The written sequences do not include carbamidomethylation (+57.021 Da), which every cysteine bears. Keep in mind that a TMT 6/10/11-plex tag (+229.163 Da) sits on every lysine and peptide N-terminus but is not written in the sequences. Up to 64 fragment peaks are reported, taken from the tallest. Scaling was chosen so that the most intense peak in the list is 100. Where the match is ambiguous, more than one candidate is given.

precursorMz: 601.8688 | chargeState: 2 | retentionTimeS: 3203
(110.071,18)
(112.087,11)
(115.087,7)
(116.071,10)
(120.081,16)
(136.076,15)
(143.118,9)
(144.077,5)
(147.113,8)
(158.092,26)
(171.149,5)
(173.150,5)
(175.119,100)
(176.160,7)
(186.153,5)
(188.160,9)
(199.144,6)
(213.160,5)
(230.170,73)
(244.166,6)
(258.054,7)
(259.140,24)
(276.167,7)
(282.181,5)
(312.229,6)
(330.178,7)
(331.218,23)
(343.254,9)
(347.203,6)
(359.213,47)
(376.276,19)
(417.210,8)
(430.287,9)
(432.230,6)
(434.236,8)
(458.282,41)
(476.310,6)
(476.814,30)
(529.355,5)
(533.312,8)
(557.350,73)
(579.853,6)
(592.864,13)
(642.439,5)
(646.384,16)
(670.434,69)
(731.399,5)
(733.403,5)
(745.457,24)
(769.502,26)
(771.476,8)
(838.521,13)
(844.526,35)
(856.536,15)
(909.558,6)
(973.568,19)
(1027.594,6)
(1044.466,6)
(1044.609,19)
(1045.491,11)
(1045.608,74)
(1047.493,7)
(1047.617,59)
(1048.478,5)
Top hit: EVVIVSATR - 99%
Modifications: only the fixed ones
Molecular formula: C50[13C]4H96N13[15N]O16
Theoretical neutral mass: 1201.7233 Da
Share of listed intensity explained: 62%
Cleavages seen: 8 of 8
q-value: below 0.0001
From protein: Acetyl-CoA acetyltransferase, mitochondrial (ACAT1, P24752)
Position in protein: 41-49
Measured neutral mass: 1201.723 Da
Matched peaks:
175.119	y1
276.167	y2
347.203	y3
434.236	y4
646.384	y6
745.457	y7
844.526	y8
359.213	b1
458.282	b2
557.350	b3
670.434	b4
769.502	b5
856.536	b6
158.092	y1-NH3
259.140	y2-NH3
330.178	y3-NH3
417.210	y4-NH3
838.521	b6-H2O
909.558	b7-H2O
331.218	a1
430.287	a2
529.355	a3
642.439	a4
592.864	parent-H2O(2+)
171.149	int VV-CO
199.144	int VV
213.160	int VI
312.229	int VVI
112.087	immonium R-NH3
230.170	intact tag

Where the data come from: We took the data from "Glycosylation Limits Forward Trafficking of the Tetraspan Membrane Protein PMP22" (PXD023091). organism=Homo sapiens. Sample conditions: strain: HEK293; material: cell lysate; treatment: anti-myc co-immunoprecipitation (PMP22 bait); extract: anti-myc immunoprecipitate; method: TMT 6-plex, MudPIT LC-MS/MS. The proteins underwent trypsin digestion. Note that fragmentation was by HCD.